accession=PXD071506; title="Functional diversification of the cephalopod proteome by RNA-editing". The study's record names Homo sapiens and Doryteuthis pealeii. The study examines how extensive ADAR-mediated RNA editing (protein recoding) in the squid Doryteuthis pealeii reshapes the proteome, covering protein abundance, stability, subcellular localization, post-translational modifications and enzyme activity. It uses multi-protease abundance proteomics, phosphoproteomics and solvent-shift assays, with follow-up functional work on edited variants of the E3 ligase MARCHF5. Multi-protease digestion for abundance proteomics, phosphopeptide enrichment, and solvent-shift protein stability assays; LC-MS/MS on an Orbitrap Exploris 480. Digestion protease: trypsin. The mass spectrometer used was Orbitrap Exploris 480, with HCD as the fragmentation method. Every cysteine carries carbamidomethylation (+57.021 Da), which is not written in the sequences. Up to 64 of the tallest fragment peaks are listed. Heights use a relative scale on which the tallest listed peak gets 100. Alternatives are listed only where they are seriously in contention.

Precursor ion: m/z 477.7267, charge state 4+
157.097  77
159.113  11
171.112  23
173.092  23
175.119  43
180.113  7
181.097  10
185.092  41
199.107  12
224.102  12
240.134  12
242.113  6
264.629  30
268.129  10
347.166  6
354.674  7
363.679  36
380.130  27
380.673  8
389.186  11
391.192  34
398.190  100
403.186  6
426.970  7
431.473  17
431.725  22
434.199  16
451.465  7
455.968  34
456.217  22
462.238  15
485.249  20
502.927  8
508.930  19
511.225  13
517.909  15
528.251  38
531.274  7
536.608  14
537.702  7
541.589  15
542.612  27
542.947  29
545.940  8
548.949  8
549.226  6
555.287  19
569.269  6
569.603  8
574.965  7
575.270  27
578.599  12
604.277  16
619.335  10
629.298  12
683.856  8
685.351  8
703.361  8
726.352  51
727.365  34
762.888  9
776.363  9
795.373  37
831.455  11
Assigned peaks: [(175.119, "y1"), (391.192, "y3"), (528.251, "y4"), (264.629, "y4(2+)"), (629.298, "y5"), (726.352, "y6"), (363.679, "y6(2+)"), (511.225, "y8(2+)"), (604.277, "y10(2+)"), (403.186, "y10(3+)"), (776.363, "y13(2+)"), (517.909, "y13(3+)"), (541.589, "y14(3+)"), (575.270, "y15(3+)"), (455.968, "y16(4+)"), (185.092, "b2"), (578.599, "b16(3+)"), (354.674, "y6-18(2+)"), (795.373, "y7-98"), (398.190, "y7-98(2+)"), (462.238, "y8-98(2+)"), (555.287, "y10-98(2+)"), (619.335, "y11-98(2+)"), (683.856, "y12-98(2+)"), (727.365, "y13-98(2+)"), (762.888, "y14-98(2+)"), (268.129, "b3-18"), (157.097, "a2"), (171.112, "int(PT-28)"), (173.092, "int(TA)"), (181.097, "int(PT-18)"), (199.107, "int(PT)"), (456.217, "y16(4+) M+1")]
Hits:
  SPTASEKSVKS(ph)PTHSER: 0.99
Calculated monoisotopic mass: 1906.8786 Da | Error: -0.5 ppm | Backbone bonds with an ion: 11 of 16 | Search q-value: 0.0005 | Protein: Neurofilament protein (NF220, Q25388) | Position in protein: 779-795 | Observed mass: 1906.878 Da